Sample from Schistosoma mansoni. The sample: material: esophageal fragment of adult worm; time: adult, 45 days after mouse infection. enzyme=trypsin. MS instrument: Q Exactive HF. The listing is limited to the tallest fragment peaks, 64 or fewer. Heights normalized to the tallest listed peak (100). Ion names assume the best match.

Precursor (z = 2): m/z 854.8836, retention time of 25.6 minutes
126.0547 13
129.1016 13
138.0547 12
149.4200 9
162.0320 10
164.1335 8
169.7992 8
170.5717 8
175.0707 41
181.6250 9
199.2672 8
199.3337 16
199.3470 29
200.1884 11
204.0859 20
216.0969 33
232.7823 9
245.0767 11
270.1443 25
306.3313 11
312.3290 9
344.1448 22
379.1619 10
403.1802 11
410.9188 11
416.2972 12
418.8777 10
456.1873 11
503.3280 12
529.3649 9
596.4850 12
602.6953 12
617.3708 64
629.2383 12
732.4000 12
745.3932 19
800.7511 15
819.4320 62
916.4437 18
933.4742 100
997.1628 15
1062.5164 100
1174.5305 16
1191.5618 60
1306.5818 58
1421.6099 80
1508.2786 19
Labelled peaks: y3 (416.2972), y4 (503.3280), y5 (617.3708), y6 (732.4000), y7 (819.4320), y8 (933.4742), y9 (1062.5164), y10 (1191.5618), y11 (1306.5818), y12 (1421.6099), b2 (175.0707), b4 (403.1802), y1-H2O (129.1016), y8-NH3 (916.4437), y10-NH3 (1174.5305), b3-H2O (270.1443), b6-H2O (629.2383), internal DE (245.0767), internal LDD (344.1448)
Top candidate: SSLDDEENSDNSLRK (almost certain, 99%)
Chemical formula: C66H109N21O32
Theoretical neutral mass: 1707.7548 Da
Backbone bonds with an ion: 11 of 14
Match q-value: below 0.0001
Protein's organism: Schistosoma mansoni
Precursor neutral mass: 1707.753 Da